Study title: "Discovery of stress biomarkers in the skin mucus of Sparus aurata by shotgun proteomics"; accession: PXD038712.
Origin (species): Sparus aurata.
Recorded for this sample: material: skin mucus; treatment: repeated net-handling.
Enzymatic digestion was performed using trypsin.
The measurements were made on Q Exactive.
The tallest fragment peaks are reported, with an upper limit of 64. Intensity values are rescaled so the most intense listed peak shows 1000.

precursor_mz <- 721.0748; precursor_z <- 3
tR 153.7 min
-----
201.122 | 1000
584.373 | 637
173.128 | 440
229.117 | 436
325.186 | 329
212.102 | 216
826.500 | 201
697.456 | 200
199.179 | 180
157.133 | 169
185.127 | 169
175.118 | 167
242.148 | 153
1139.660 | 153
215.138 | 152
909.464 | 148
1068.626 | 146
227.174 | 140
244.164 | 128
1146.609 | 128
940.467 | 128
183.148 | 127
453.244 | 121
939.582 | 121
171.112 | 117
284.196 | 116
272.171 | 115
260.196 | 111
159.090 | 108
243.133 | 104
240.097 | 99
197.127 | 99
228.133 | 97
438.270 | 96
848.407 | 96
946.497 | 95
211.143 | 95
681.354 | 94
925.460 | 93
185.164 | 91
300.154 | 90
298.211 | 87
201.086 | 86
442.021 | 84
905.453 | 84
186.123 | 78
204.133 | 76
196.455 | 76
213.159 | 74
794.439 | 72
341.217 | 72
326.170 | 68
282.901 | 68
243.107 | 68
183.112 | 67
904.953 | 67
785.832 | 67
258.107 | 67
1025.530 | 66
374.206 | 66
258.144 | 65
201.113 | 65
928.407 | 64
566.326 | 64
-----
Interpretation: DILDPLNQLAEIEIPNILK, secure
Elemental formula: C98H165N23O31 | Calculated mass: 2160.2042 Da | Error: -0.7 ppm | Share of listed intensity explained: 44% | Bond coverage: 10 of 18 | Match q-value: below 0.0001 | From protein: Rho GTPase-activating protein 17 (arhgap17b, A0A671YHQ2) | Protein's organism: Sparus aurata | Neutral mass: 2160.203 Da
Fragment assignments:
201.12	a2
229.12	b2
244.16	y4 2+
260.20	y2
325.19	PLN internal
326.17	LDP internal
341.22	NIL internal
438.27	IPNI internal
453.24	PLNQ internal
566.33	PLNQL internal
584.37	y5
697.46	y6
826.50	y7
909.46	b8
939.58	y8
1068.63	y9
1139.66	y10